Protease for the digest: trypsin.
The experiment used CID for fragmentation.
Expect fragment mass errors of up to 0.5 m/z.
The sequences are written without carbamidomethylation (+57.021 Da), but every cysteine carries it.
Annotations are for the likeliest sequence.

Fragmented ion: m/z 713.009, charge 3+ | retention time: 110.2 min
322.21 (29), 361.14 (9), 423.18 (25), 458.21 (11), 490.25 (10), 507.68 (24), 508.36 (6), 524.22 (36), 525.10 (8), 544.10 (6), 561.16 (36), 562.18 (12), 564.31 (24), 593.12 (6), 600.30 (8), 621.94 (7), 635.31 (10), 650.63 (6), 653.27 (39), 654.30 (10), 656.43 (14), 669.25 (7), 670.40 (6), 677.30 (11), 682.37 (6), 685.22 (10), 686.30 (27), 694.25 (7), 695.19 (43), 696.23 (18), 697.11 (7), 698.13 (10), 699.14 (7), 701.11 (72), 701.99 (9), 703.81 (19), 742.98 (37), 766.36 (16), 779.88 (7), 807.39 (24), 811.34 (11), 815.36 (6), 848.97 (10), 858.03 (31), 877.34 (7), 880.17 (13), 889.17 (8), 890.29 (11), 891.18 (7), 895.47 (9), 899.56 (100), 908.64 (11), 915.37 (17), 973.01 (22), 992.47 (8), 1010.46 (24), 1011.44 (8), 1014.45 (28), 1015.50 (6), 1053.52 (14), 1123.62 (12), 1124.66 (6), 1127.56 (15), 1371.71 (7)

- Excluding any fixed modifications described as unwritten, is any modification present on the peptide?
  Yes, it has oxidation on M1.

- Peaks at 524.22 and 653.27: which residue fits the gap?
  The step is 129.05; glutamate (E) has residue mass 129.04 and matches it.

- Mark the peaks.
  m/z 322.21: y2+
m/z 361.14: b3+
m/z 423.18: y3+
m/z 490.25: b4+
m/z 507.68: b9++
m/z 524.22: y4+
m/z 525.10: y4+ isotope
m/z 544.10: b5-NH3+
m/z 561.16: b5+
m/z 564.31: b10++
m/z 621.94: b11++
m/z 635.31: y5-H2O+
m/z 653.27: y5+
m/z 654.30: y5+ isotope
m/z 677.30: b12-H2O++
m/z 686.30: b12++
m/z 742.98: b13++
m/z 766.36: y6+
m/z 779.88: y13-H2O++
m/z 807.39: b14++
m/z 815.36: y14-H2O++
m/z 848.97: b15-H2O++
m/z 858.03: b15++
m/z 877.34: y7-H2O+
m/z 889.17: y15++
m/z 895.47: y7+
m/z 899.56: b16-H2O++
m/z 908.64: b16++
m/z 915.37: b8+
m/z 973.01: b17-H2O++
m/z 992.47: y8-H2O+
m/z 1010.46: y8+
m/z 1011.44: y8+ isotope
m/z 1014.45: b9+
m/z 1015.50: b9+ isotope
m/z 1123.62: y9+
m/z 1124.66: y9+ isotope
m/z 1127.56: b10+
m/z 1371.71: b12+

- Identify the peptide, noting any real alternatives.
  1. M[Oxidation]NVEAPQEVIDELETTFR (0.99)